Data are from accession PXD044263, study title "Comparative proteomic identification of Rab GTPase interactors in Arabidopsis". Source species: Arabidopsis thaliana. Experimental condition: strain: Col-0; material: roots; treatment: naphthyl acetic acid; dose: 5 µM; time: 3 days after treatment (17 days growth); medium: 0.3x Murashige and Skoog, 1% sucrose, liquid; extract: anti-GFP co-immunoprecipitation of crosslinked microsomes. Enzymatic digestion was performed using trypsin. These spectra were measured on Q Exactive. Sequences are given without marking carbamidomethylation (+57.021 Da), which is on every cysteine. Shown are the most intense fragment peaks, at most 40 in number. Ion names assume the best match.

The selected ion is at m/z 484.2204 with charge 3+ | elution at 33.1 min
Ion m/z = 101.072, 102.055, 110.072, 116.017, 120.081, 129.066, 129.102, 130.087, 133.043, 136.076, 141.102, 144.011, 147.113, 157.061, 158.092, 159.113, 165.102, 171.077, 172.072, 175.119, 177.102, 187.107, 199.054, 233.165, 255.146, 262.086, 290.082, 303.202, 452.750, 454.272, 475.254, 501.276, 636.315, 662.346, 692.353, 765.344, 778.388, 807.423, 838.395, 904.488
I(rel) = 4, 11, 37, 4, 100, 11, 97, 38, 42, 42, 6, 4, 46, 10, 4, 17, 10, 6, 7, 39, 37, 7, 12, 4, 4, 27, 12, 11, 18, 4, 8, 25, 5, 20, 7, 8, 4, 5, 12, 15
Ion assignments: 102.06: immonium E | 120.08: immonium F | 129.10: y(1)-H2O+ | 130.09: y(1)-NH3+ | 133.04: a(1)+ | 147.11: y(1)+ | 262.09: a(2)+ | 290.08: b(2)+ | 303.20: y(3)+ | 452.75: y(9)++ | 475.25: y(5)+ | 501.28: y(10)++ | 807.42: y(8)+ | 904.49: y(9)+
Call: CECPPGFKGDGVK
Confidence: confident, 99%
Could also be: nothing close
Mods: only the fixed ones
Theoretical neutral mass: 1449.6381 Da
Error: +0.9 ppm
Matched intensity: 58%
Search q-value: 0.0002
Neutral mass: 1449.639 Da